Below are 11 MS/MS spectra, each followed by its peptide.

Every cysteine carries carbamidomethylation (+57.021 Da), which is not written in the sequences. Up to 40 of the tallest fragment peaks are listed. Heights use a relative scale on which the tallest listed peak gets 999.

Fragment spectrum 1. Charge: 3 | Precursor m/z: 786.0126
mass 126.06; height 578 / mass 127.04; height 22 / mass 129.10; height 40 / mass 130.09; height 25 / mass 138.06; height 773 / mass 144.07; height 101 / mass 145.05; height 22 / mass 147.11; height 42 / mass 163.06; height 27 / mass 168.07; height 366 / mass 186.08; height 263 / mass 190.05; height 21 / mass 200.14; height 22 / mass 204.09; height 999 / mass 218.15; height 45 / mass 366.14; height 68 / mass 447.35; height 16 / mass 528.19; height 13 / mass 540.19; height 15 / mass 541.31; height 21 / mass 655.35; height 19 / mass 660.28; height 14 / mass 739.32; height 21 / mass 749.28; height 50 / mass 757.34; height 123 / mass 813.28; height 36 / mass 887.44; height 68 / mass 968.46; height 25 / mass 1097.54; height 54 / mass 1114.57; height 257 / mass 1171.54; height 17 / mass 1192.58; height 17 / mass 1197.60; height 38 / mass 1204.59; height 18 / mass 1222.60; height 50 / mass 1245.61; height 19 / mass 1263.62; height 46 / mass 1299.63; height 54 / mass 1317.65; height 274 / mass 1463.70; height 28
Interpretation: NITMNHTGVK, carrying an N-glycan of composition HexNAc3Hex3Fuc1 (+1241.454 Da) at an undetermined site (confidence 90%)
Peak annotations: 204.09 [oxonium HexNAc] | 138.06 [oxonium HexNAc fragment] | 168.07 [oxonium HexNAc-2H2O] | 1317.65 [Y1] | 186.08 [oxonium HexNAc-H2O] | 1114.57 [Y0] | 144.07 [oxonium HexNAc fragment] | 887.44 [y8] | 366.14 [oxonium HexHexNAc] | 147.11 [y1] | 129.10 [y1-H2O] | 1463.70 [Y1+Fuc] | 968.46 [b9] | 130.09 [y1-NH3] | 200.14 [a2] | 541.31 [y5] | 655.35 [y6] | 528.19 [oxonium Hex2HexNAc]

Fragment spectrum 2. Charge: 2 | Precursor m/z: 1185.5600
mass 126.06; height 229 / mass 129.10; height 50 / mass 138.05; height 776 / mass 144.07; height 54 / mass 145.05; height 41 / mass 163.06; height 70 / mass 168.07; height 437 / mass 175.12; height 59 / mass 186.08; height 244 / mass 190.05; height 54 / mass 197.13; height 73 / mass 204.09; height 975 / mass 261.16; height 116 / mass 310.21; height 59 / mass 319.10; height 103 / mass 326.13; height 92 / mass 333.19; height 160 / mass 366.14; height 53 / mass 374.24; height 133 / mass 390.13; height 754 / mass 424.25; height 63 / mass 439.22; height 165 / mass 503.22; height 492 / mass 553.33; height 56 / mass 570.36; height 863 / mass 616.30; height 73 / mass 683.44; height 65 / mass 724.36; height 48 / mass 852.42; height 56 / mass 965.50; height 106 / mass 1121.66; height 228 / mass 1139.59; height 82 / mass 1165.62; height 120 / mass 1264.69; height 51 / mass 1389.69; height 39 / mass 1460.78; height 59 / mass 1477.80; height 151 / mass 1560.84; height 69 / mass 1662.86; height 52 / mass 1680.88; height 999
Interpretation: VN[+892.3172]VSILQYLDTGR (confidence 90%)
Peak annotations: 1680.88 [Y1] | 204.09 [oxonium HexNAc] | 138.05 [oxonium HexNAc fragment] | 168.07 [oxonium HexNAc-2H2O] | 186.08 [oxonium HexNAc-H2O] | 333.19 [y3] | 1477.80 [Y0] | 1165.62 [y10] | 965.50 [y8] | 175.12 [y1] | 852.42 [y7] | 144.07 [oxonium HexNAc fragment] | 366.14 [oxonium HexHexNAc] | 1264.69 [y11] | 724.36 [y6]

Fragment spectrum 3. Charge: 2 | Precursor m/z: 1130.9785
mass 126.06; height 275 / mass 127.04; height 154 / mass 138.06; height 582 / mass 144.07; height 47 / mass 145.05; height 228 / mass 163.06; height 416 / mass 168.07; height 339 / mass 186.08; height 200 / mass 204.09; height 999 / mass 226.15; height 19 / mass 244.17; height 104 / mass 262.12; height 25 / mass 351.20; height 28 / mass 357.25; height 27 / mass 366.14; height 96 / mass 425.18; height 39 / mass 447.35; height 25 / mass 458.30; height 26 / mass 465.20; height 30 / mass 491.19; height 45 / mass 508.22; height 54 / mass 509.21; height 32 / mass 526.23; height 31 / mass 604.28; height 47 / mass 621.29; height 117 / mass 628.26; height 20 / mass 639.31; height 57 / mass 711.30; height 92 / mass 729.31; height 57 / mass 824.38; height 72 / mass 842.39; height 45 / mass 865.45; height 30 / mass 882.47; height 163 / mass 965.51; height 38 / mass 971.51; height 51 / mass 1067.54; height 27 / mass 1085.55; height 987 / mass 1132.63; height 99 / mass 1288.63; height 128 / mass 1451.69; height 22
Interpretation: FN[+1378.4757]YTIPK (confidence 90%)
Peak annotations: 204.09 [oxonium HexNAc] | 1085.55 [Y1] | 138.06 [oxonium HexNAc fragment] | 168.07 [oxonium HexNAc-2H2O] | 186.08 [oxonium HexNAc-H2O] | 882.47 [Y0] | 1288.63 [Y2] | 244.17 [y2] | 366.14 [oxonium HexHexNAc] | 639.31 [b5] | 508.22 [b4-H2O] | 144.07 [oxonium HexNAc fragment] | 425.18 [b3] | 509.21 [b4-NH3] | 526.23 [b4] | 357.25 [y3] | 458.30 [y4] | 262.12 [b2] | 226.15 [y2-H2O]

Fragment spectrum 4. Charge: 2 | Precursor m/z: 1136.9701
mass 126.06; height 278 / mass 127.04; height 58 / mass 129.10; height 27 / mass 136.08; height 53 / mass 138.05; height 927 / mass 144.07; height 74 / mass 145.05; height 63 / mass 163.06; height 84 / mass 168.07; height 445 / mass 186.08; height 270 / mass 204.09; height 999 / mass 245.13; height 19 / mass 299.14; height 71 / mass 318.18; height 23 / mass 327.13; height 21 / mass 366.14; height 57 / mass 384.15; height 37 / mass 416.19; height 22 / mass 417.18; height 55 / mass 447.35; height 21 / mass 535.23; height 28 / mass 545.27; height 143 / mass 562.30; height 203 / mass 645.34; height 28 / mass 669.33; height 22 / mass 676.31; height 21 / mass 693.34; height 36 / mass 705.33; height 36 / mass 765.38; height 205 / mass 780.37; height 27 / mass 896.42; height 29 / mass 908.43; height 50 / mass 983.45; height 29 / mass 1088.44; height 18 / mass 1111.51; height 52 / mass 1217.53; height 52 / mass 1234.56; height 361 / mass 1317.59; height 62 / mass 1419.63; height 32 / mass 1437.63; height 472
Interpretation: YYGASMPFGNK with an N-glycan of about 1038 Da, composition not settled (confidence 90%)
Peak annotations: 204.09 [oxonium HexNAc] | 138.05 [oxonium HexNAc fragment] | 1437.63 [Y1] | 168.07 [oxonium HexNAc-2H2O] | 1234.56 [Y0] | 186.08 [oxonium HexNAc-H2O] | 562.30 [y5] | 545.27 [y5-NH3] | 144.07 [oxonium HexNAc fragment] | 299.14 [a2] | 366.14 [oxonium HexHexNAc] | 136.08 [immonium Y] | 908.43 [y9] | 384.15 [b3] | 693.34 [y6] | 129.10 [y1-H2O] | 780.37 [y7] | 318.18 [y3] | 416.19 [int(PFGN)] | 327.13 [b2] | 676.31 [y6-NH3] | 245.13 [int(PF)] | 1088.44 [b10]

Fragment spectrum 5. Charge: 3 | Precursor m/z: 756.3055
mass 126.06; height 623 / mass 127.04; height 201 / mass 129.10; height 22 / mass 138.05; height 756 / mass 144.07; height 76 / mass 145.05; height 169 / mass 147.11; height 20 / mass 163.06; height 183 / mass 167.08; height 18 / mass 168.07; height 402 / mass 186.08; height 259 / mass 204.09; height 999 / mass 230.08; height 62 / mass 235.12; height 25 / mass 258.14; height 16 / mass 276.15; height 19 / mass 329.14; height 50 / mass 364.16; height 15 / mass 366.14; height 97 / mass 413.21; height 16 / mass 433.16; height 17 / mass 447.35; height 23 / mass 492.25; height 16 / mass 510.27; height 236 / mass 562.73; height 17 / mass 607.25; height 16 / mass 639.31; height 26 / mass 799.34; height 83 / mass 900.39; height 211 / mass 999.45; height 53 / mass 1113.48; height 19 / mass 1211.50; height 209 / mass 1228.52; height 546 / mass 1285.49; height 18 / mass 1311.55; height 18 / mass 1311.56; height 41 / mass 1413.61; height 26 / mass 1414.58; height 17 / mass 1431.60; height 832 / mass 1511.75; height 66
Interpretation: DNVTCEPHEK plus an N-glycan near 1038 Da; its composition is open (confidence 90%)
Peak annotations: 204.09 [oxonium HexNAc] | 1431.60 [Y1] | 138.05 [oxonium HexNAc fragment] | 1228.52 [Y0] | 168.07 [oxonium HexNAc-2H2O] | 186.08 [oxonium HexNAc-H2O] | 510.27 [y4] | 900.39 [y7] | 366.14 [oxonium HexHexNAc] | 799.34 [y6] | 144.07 [oxonium HexNAc fragment] | 230.08 [b2] | 999.45 [y8] | 329.14 [b3] | 639.31 [y5] | 235.12 [int(PH)] | 129.10 [y1-H2O] | 147.11 [y1] | 276.15 [y2] | 492.25 [y4-H2O] | 413.21 [y3] | 258.14 [y2-H2O] | 364.16 [int(EPH)]

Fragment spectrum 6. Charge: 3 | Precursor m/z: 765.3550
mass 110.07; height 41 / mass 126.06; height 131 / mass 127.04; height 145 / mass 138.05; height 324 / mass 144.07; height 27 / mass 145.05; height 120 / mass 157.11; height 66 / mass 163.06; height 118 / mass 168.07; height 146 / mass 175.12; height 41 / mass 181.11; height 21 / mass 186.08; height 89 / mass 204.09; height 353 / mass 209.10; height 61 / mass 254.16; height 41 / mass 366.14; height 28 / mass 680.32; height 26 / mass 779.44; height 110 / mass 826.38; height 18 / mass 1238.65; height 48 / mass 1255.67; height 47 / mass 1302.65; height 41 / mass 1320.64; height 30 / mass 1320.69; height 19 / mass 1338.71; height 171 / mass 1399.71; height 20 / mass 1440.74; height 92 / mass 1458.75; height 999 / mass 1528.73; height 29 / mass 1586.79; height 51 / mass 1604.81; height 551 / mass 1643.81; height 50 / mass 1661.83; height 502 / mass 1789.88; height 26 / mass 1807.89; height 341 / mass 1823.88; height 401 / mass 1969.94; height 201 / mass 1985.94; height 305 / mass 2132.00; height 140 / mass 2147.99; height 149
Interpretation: RPPIISDN[+1038.3751]STR (confidence 90%)
Peak annotations: 1458.75 [Y1] | 1604.81 [Y1+Fuc] | 1661.83 [Y2] | 1823.88 [Y3] | 204.09 [oxonium HexNAc] | 1807.89 [Y2+Fuc] | 138.05 [oxonium HexNAc fragment] | 1985.94 [Y4] | 2147.99 [Y5] | 168.07 [oxonium HexNAc-2H2O] | 779.44 [b7] | 186.08 [oxonium HexNAc-H2O] | 157.11 [y1-H2O] | 1255.67 [Y0] | 254.16 [b2] | 175.12 [y1] | 366.14 [oxonium HexHexNAc] | 144.07 [oxonium HexNAc fragment]

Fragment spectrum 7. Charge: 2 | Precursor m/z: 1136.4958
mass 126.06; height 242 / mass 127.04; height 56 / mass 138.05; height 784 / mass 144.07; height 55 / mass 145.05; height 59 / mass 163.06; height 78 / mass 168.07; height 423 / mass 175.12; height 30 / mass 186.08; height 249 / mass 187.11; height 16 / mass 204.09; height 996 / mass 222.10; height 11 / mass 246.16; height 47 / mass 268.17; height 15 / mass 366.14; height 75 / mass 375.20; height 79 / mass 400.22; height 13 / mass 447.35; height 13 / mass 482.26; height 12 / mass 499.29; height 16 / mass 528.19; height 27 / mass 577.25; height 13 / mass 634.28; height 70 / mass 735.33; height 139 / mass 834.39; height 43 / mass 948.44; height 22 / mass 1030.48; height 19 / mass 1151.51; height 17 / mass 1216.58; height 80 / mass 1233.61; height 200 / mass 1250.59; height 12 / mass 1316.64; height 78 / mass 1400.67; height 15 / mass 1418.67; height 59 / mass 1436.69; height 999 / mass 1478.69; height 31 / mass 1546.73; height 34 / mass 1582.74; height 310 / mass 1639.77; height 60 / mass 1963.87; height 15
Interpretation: VSVN[+1038.3751]VTGSDEAR (confidence 90%)
Peak annotations: 1436.69 [Y1] | 204.09 [oxonium HexNAc] | 138.05 [oxonium HexNAc fragment] | 168.07 [oxonium HexNAc-2H2O] | 1582.74 [Y1+Fuc] | 186.08 [oxonium HexNAc-H2O] | 1233.61 [Y0] | 735.33 [y7] | 375.20 [y3] | 366.14 [oxonium HexHexNAc] | 634.28 [y6] | 1639.77 [Y2] | 144.07 [oxonium HexNAc fragment] | 246.16 [y2] | 834.39 [y8] | 175.12 [y1] | 528.19 [oxonium Hex2HexNAc] | 948.44 [y9] | 1030.48 [y10-NH3] | 187.11 [b2] | 499.29 [b5] | 268.17 [b3-H2O] | 1963.87 [Y4] | 400.22 [b4] | 577.25 [y5] | 482.26 [b5-NH3]

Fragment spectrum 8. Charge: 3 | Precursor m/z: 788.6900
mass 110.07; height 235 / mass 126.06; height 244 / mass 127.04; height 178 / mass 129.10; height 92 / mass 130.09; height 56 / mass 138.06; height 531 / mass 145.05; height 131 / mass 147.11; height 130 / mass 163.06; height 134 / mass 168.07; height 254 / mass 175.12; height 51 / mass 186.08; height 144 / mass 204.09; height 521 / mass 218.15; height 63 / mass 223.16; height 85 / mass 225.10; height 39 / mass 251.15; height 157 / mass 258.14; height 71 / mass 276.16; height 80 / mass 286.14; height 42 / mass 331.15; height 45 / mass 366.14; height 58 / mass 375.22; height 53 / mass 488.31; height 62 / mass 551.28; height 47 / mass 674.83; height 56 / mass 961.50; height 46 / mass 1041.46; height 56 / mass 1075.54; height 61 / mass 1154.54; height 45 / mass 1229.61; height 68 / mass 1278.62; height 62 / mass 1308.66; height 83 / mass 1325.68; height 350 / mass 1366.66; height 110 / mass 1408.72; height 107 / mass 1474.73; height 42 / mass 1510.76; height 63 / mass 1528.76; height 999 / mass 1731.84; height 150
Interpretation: HLNWTADIVEK with an N-glycan of about 1038 Da, composition not settled (confidence 90%)
Peak annotations: 1528.76 [Y1] | 138.06 [oxonium HexNAc fragment] | 204.09 [oxonium HexNAc] | 1325.68 [Y0] | 168.07 [oxonium HexNAc-2H2O] | 110.07 [immonium H] | 251.15 [b2] | 1731.84 [Y2] | 186.08 [oxonium HexNAc-H2O] | 147.11 [y1] | 129.10 [y1-H2O] | 223.16 [a2] | 276.16 [y2] | 258.14 [y2-H2O] | 488.31 [y4] | 1075.54 [y9] | 366.14 [oxonium HexHexNAc] | 130.09 [y1-NH3] | 375.22 [y3] | 961.50 [y8]

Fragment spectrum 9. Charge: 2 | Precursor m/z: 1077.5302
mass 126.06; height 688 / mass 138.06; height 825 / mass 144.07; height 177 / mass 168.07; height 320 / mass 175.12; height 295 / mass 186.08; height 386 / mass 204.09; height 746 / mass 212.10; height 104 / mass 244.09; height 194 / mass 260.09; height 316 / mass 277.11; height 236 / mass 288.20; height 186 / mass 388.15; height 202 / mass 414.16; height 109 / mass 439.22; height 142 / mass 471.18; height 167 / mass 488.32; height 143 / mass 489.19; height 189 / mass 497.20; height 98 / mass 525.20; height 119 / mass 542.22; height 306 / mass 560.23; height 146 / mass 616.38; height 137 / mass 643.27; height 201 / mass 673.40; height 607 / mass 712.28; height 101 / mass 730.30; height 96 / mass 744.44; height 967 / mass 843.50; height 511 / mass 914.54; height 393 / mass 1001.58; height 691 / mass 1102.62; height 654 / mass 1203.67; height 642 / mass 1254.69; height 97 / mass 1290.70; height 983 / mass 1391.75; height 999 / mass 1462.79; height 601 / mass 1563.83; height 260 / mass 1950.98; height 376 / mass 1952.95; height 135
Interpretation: SGDQTATSTTSAVAGGATVLR and O-linked sugar of composition HexNAc1 (+203.079 Da), position not fixed by the fragments (confidence 90%)
Peak annotations: 1391.75 [y15] | 1290.70 [y14] | 744.44 [y8] | 138.06 [oxonium HexNAc fragment] | 204.09 [oxonium HexNAc] | 1001.58 [y11] | 1102.62 [y12] | 1203.67 [y13] | 673.40 [y7] | 1462.79 [y16] | 843.50 [y9] | 914.54 [y10] | 186.08 [oxonium HexNAc-H2O] | 1950.98 [Y0] | 168.07 [oxonium HexNAc-2H2O] | 260.09 [b3] | 542.22 [b6-H2O] | 175.12 [y1] | 1563.83 [y17] | 388.15 [b4] | 643.27 [b7-H2O] | 244.09 [int(DQ)] | 489.19 [b5] | 288.20 [y2] | 144.07 [oxonium HexNAc fragment] | 471.18 [b5-H2O] | 560.23 [b6] | 488.32 [y4] | 616.38 [y6] | 730.30 [b8-H2O]

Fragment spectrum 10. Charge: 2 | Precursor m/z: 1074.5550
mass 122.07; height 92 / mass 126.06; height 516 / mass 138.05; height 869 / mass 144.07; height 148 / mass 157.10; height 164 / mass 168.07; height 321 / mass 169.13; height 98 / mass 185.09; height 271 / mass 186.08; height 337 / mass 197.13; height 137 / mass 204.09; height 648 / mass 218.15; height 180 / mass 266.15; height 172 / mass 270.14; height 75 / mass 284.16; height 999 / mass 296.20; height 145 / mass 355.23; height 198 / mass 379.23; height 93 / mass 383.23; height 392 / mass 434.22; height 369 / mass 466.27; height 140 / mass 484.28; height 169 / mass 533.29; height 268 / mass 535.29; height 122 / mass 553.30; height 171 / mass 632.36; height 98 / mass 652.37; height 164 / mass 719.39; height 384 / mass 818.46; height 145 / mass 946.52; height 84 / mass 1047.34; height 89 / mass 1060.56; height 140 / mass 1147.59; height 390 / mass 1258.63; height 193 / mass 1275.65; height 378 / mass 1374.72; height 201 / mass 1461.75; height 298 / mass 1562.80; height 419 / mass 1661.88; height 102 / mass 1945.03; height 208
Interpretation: SPVVTSVQSNQVSVVSEAK + O-linked sugar of composition HexNAc1 (+203.079 Da) (site open) (confidence 90%)
Peak annotations: 284.16 [b3] | 138.05 [oxonium HexNAc fragment] | 204.09 [oxonium HexNAc] | 1562.80 [y15] | 383.23 [b4] | 1147.59 [y11] | 719.39 [y7] | 1275.65 [y12] | 434.22 [y4] | 186.08 [oxonium HexNAc-H2O] | 168.07 [oxonium HexNAc-2H2O] | 1461.75 [y14] | 185.09 [b2] | 533.29 [y5] | 1945.03 [Y0] | 1374.72 [y13] | 355.23 [a4] | 1258.63 [y12-NH3] | 218.15 [y2] | 266.15 [b3-H2O] | 553.30 [b6-H2O] | 484.28 [b5] | 157.10 [a2] | 652.37 [b7-H2O] | 144.07 [oxonium HexNAc fragment] | 296.20 [int(PVV)] | 818.46 [y8] | 1060.56 [y10] | 466.27 [b5-H2O] | 197.13 [int(PV)] | 1661.88 [y16] | 632.36 [y6] | 169.13 [int(PV-CO)] | 946.52 [y9]

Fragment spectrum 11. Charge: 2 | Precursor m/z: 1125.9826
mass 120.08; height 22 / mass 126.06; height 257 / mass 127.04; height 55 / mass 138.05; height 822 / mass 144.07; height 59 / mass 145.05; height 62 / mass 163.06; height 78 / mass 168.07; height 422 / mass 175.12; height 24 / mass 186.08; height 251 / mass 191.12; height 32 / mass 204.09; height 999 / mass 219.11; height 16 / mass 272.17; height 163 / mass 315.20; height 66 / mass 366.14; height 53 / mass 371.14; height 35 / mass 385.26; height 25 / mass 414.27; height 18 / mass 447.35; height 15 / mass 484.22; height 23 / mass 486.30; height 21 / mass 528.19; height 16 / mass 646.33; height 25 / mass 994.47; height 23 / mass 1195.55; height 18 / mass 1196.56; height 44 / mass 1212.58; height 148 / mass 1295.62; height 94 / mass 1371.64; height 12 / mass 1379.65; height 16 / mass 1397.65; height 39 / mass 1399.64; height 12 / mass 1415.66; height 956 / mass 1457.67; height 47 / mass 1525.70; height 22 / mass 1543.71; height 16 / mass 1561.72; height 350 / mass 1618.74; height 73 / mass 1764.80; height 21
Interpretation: AFSFN[+1038.3751]CTIPR (confidence 90%)
Peak annotations: 204.09 [oxonium HexNAc] | 1415.66 [Y1] | 138.05 [oxonium HexNAc fragment] | 168.07 [oxonium HexNAc-2H2O] | 1561.72 [Y1+Fuc] | 186.08 [oxonium HexNAc-H2O] | 272.17 [y2] | 1212.58 [Y0] | 1618.74 [Y2] | 144.07 [oxonium HexNAc fragment] | 366.14 [oxonium HexHexNAc] | 191.12 [a2] | 385.26 [y3] | 646.33 [y5] | 175.12 [y1] | 994.47 [y8] | 120.08 [immonium F] | 486.30 [y4] | 1764.80 [Y2+Fuc] | 219.11 [b2] | 528.19 [oxonium Hex2HexNAc]

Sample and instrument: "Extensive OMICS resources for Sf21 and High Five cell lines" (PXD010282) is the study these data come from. The study covers Spodoptera frugiperda and Trichoplusia ni. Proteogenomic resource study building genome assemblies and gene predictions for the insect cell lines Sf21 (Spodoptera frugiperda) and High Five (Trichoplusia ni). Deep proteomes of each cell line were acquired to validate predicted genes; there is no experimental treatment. Digestion enzyme: trypsin. Processing: isotope clusters collapsed and converted to charge 1; other peaks left as measured.